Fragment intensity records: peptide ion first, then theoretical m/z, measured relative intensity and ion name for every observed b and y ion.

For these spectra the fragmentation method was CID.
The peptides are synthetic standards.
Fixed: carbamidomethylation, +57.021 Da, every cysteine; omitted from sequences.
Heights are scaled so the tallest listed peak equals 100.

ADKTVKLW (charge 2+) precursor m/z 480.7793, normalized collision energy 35
'187.071' '4' [b2]
'205.097' '40' [y1]
'315.166' '9' [b3]
'318.181' '28' [y2]
'378.734' '45' [b7²⁺]
'387.747' '100' [y6²⁺]
'416.214' '13' [b4]
'445.261' '20' [y7²⁺]
'446.276' '24' [y3]
'515.282' '15' [b5]
'545.345' '29' [y4]
'643.377' '14' [b6]
'646.392' '63' [y5]
'756.461' '49' [b7]
'774.487' '13' [y6]

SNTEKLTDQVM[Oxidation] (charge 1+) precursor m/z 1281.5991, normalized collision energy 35
'432.173' '3' [b4]
'560.267' '6' [b5]
'609.255' '1' [y5]
'673.352' '29' [b6]
'722.339' '6' [y6]
'774.399' '18' [b7]
'850.434' '13' [y7]
'889.426' '86' [b8]
'979.477' '4' [y8]
'1017.485' '24' [b9]
'1080.524' '14' [y9]
'1116.553' '100' [b10]

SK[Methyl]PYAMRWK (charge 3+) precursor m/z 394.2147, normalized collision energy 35
'147.113' '6' [y1]
'167.100' '1' [y2²⁺]
'230.150' '18' [b2]
'245.150' '1' [y3²⁺]
'245.637' '3' [b4²⁺]
'281.155' '3' [b5²⁺]
'310.671' '10' [y4²⁺]
'327.203' '5' [b3]
'333.192' '6' [y2]
'346.189' '6' [y5²⁺]
'424.726' '42' [b7²⁺]
'427.721' '2' [y6²⁺]
'476.247' '100' [y7²⁺]
'489.293' '15' [y3]
'490.266' '22' [b4]
'517.766' '30' [b8²⁺]
'561.303' '15' [b5]
'620.334' '19' [y4]
'691.371' '14' [y5]
'692.344' '6' [b6]
'854.434' '4' [y6]

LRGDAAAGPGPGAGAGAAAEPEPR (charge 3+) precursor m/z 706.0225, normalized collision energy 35
'272.172' '14' [y2]
'433.728' '1' [b10²⁺]
'442.241' '1' [b4]
'482.254' '2' [b11²⁺]
'498.267' '73' [y4]
'510.765' '4' [b12²⁺]
'513.278' '3' [b5]
'546.283' '19' [b13²⁺]
'548.773' '1' [y12²⁺]
'574.794' '13' [b14²⁺]
'584.315' '4' [b6]
'610.313' '50' [b15²⁺]
'625.810' '18' [y14²⁺]
'627.310' '49' [y5]
'638.823' '22' [b16²⁺]
'655.352' '13' [b7]
'674.342' '61' [b17²⁺]
'698.347' '52' [y6]
'709.860' '2' [b18²⁺]
'712.374' '7' [b8]
'731.358' '18' [y17²⁺]
'745.379' '60' [b19²⁺]
'766.876' '5' [y18²⁺]
'769.384' '41' [y7]
'802.395' '3' [y19²⁺]
'809.900' '100' [b20²⁺]
'837.913' '1' [y20²⁺]
'840.421' '11' [y8]
'866.448' '9' [b10]
'897.442' '38' [y9]
'922.948' '22' [b22²⁺]
'923.938' '7' [y22²⁺]
'968.480' '8' [y10]
'971.474' '1' [b23²⁺]
'1020.522' '1' [b12]
'1025.501' '19' [y11]
'1091.559' '4' [b13]
'1096.538' '2' [y12]
'1148.581' '2' [b14]
'1153.560' '1' [y13]
'1219.618' '2' [b15]
'1250.612' '2' [y14]

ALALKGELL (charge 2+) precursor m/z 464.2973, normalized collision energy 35
'132.102' '2' [y1]
'185.128' '32' [b2]
'245.186' '8' [y2]
'256.166' '13' [b3]
'280.176' '5' [y5²⁺]
'369.250' '12' [b4]
'372.237' '7' [y7²⁺]
'398.750' '8' [b8²⁺]
'428.779' '4' [y8²⁺]
'431.250' '7' [y4]
'497.345' '7' [b5]
'559.345' '15' [y5]
'672.429' '23' [y6]
'683.409' '12' [b7]
'743.466' '100' [y7]
'796.493' '45' [b8]

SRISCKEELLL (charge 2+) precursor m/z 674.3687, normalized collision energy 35
'244.140' '4' [b2]
'245.186' '3' [y2]
'357.224' '6' [b3]
'358.270' '2' [y3]
'366.695' '1' [b6²⁺]
'431.216' '5' [b7²⁺]
'444.257' '10' [b4]
'452.744' '1' [y7²⁺]
'487.313' '4' [y4]
'496.260' '8' [y8²⁺]
'552.279' '39' [b9²⁺]
'604.287' '10' [b5]
'608.821' '100' [b10²⁺]
'616.355' '2' [y5]
'732.382' '8' [b6]
'744.450' '1' [y6]
'861.425' '10' [b7]
'904.481' '2' [y7]
'990.467' '5' [b8]
'991.513' '4' [y8]
'1103.551' '7' [b9]
'1104.597' '4' [y9]

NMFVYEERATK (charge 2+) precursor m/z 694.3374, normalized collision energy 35
'246.091' '11' [b2]
'248.160' '8' [y2]
'393.159' '56' [b3]
'475.299' '25' [y4]
'492.228' '15' [b4]
'570.761' '2' [b9²⁺]
'571.796' '40' [y9²⁺]
'604.341' '7' [y5]
'621.285' '3' [b10²⁺]
'637.316' '19' [y10²⁺]
'655.291' '28' [b5]
'733.384' '44' [y6]
'784.333' '3' [b6]
'896.447' '100' [y7]
'995.516' '59' [y8]
'1069.477' '12' [b8]
'1140.514' '10' [b9]
'1142.584' '40' [y9]
'1241.562' '35' [b10]
'1273.625' '6' [y10]

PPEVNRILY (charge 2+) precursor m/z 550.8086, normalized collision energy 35
'182.081' '5' [y1]
'195.113' '2' [b2]
'295.165' '6' [y2]
'324.155' '5' [b3]
'347.188' '14' [b6²⁺]
'403.730' '13' [b7²⁺]
'423.224' '3' [b4]
'460.272' '47' [b8²⁺]
'502.282' '100' [y8²⁺]
'564.350' '2' [y4]
'678.393' '12' [y5]
'693.368' '2' [b6]
'777.462' '25' [y6]
'806.452' '4' [b7]
'906.504' '18' [y7]
'919.536' '3' [b8]
'1003.557' '36' [y8]

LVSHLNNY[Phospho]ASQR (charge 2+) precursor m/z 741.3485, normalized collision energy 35
'303.178' '1' [y2]
'390.210' '5' [y3]
'409.663' '4' [y6²⁺]
'437.251' '9' [b4]
'461.247' '8' [y4]
'523.227' '3' [y8²⁺]
'546.747' '1' [b9²⁺]
'550.335' '18' [b5]
'590.263' '2' [b10²⁺]
'591.756' '42' [y9²⁺]
'635.272' '100' [y10²⁺]
'654.293' '1' [b11²⁺]
'664.378' '7' [b6]
'684.806' '7' [y11²⁺]
'704.276' '7' [y5]
'778.421' '4' [b7]
'818.319' '16' [y6]
'932.362' '59' [y7]
'1021.450' '5' [b8]
'1045.446' '40' [y8]
'1092.487' '8' [b9]
'1179.519' '2' [b10]
'1182.505' '2' [y9]
'1269.537' '7' [y10]
'1307.578' '6' [b11]